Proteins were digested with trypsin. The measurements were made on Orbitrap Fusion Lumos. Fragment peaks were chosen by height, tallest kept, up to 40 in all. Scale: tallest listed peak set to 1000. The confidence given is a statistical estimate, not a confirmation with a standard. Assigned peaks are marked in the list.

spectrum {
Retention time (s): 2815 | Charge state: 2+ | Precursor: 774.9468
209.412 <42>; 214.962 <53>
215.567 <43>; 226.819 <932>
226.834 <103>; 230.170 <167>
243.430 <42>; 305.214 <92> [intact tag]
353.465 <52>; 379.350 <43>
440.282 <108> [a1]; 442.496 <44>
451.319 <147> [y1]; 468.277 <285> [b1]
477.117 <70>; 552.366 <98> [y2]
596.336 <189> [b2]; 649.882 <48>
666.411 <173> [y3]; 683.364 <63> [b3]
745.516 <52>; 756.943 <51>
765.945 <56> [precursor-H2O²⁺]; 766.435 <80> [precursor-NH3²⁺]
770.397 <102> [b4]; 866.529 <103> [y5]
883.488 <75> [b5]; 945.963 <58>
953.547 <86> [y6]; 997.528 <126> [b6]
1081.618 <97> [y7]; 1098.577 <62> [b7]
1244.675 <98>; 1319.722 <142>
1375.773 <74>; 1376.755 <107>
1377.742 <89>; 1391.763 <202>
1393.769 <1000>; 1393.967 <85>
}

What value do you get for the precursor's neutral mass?
1547.879 Da, the result of (m/z minus 1.00728) times 2.

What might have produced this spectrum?
[+304.2071]-YQSSLNTK[+304.2071] (0.99)